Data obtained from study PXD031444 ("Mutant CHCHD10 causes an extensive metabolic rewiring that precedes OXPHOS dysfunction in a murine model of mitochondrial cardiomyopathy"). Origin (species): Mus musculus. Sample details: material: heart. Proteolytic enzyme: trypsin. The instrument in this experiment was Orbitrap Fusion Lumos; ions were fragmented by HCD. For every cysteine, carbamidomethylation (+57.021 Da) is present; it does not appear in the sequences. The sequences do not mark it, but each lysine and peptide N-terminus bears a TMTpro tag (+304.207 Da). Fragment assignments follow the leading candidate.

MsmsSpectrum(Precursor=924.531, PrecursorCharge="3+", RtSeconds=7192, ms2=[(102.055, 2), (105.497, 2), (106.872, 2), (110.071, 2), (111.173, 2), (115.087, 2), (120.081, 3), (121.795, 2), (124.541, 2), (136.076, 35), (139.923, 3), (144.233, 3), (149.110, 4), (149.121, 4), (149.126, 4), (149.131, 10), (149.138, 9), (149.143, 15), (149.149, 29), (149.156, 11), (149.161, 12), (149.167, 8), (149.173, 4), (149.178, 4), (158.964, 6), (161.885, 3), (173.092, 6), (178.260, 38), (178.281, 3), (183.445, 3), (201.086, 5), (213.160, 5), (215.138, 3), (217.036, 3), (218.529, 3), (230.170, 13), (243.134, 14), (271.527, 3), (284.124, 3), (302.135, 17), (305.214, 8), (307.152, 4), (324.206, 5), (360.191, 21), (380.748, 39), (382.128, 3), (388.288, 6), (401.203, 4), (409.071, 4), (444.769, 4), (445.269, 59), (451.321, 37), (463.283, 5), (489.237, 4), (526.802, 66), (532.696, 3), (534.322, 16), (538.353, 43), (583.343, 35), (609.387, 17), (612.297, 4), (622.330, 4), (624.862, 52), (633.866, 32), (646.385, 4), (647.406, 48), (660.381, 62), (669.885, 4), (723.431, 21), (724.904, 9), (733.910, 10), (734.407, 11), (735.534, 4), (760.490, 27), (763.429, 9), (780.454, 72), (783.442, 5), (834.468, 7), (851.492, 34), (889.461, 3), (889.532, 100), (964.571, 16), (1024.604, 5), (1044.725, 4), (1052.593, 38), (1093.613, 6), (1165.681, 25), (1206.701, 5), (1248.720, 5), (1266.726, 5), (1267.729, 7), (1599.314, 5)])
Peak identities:
- E immonium, 102.06
- Y immonium, 136.08
- internal TA, 173.09
- internal AE, 201.09
- internal VL, 213.16
- internal LT, 215.14
- internal LE, 243.13
- internal TAE-H2O, 284.12
- internal TAE, 302.14
- whole tag, 305.21
- internal TAEV, 401.20
- b2-H2O, 445.27
- y1, 451.32
- b2, 463.28
- b3, 534.32
- y2, 538.35
- y3, 609.39
- b4, 647.41
- y4, 723.43
- b5, 760.49
- y5-NH3, 763.43
- y5, 780.45
- y6-NH3, 834.47
- y6, 851.49
- b6, 889.53
- y7, 964.57
- a7, 1024.60
- b7, 1052.59
- y8, 1093.61
- b8, 1165.68
- y9, 1206.70
- b9-H2O, 1248.72
- b9, 1266.73
- b9+i, 1267.73
What it could be: {"SAAILEYLTAEVLELAGNASK": 0.99}
Modified residues: only the fixed ones
Intensity explained: 53%
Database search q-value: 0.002
Specificity: one end was not made by the enzyme
Order not fixed by the main ion series: S1-A2, A10-V12